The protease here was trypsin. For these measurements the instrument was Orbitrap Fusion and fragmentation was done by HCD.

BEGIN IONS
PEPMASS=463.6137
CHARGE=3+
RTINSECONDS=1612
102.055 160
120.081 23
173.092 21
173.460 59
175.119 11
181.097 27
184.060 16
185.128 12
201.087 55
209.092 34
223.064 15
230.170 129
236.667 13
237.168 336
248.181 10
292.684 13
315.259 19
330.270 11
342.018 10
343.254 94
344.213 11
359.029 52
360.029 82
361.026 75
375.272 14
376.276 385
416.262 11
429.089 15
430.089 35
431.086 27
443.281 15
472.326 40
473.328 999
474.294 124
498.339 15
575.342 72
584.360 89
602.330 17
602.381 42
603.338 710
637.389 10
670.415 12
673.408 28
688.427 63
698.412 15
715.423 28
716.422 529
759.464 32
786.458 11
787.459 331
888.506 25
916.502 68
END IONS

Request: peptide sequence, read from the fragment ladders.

The precursor ion (m/z 463.6137, charge 3+) has a neutral mass of 1387.819 Da.

The y series goes from the C-terminus, and its starting value is water plus a proton (19.018):
y1 376.276: +357.258 = K(+229.16)
y2 473.328: +97.052 = P
y4 673.408: +200.080 = tentatively A + E, order unknown
From: last y ion; to: whole peptide (MH+); difference: 715.42 = a gap that this step does not resolve

Series: b; read from: N-terminus; start: a proton (1.007):
b1 343.254: +342.247 = L/I with the terminal +229.16
b2 474.294: +131.040 = M
b3 603.338: +129.044 = E
b4 716.422: +113.084 = L/I
b5 787.459: +71.037 = A
b6 916.502: +129.043 = E
From the last b ion to the whole peptide (MH+, less water): 454.31 = tentatively K(+229.16) + P, order unknown

Peptide match (tmt)-LMELAEPK(tmt); calc. mass 1387.815 Da. Caveat: nothing in these steps tells L from I.

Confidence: secure, 99%
Peak labels: {"y(1) +K(tmt)": 376.276, "y(2) +P": 473.328, "y(2)++": 237.168, "y(4) +AE": 673.408, "b(1) +(tmt)-L": 343.254, "b(2) +M": 474.294, "b(3) +E": 603.338, "b(4) +L": 716.422, "b(5) +A": 787.459, "b(6) +E": 916.502, "y(3)-H2O": 584.360, "y(3)-H2O++": 292.684, "b(4)-H2O": 698.412, "a(1)": 315.259, "a(3)": 575.342, "a(4)": 688.427, "a(5)": 759.464, "a(6)": 888.506, "int AE-CO": 173.092, "int LA": 185.128, "int AE": 201.087, "E immonium": 102.055, "cleaved tag": 230.170}